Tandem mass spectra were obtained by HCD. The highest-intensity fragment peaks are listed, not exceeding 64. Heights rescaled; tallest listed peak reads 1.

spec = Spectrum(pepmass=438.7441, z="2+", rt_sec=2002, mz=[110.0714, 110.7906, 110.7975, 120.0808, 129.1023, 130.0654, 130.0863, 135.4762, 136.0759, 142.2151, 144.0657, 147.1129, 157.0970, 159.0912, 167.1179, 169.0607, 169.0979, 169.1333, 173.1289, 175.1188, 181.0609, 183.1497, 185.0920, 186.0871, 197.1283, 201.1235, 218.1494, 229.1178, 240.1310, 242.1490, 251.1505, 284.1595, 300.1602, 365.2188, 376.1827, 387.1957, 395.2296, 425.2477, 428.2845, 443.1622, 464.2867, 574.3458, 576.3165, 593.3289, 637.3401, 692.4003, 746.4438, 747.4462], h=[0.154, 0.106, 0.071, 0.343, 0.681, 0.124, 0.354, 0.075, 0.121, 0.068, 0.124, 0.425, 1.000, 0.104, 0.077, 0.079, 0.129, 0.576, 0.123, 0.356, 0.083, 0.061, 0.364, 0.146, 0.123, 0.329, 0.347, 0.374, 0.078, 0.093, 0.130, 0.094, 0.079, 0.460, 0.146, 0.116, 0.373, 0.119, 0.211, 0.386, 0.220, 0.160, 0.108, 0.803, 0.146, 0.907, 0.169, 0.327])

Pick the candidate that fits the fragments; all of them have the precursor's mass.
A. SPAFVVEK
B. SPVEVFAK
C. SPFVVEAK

It's B: SPVEVFAK.

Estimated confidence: 0.99
Fragment ions:
120.0808: Imm-F
129.1023: y1-H2O
130.0863: y1-NH3
147.1129: y1
157.0970: a2
169.1333: internal PV-CO
185.0920: b2
197.1283: internal PV
201.1235: y2-NH3
218.1494: y2
229.1178: internal VE
284.1595: b3
365.2188: y3
395.2296: y7²⁺
464.2867: y4
593.3289: y5
692.4003: y6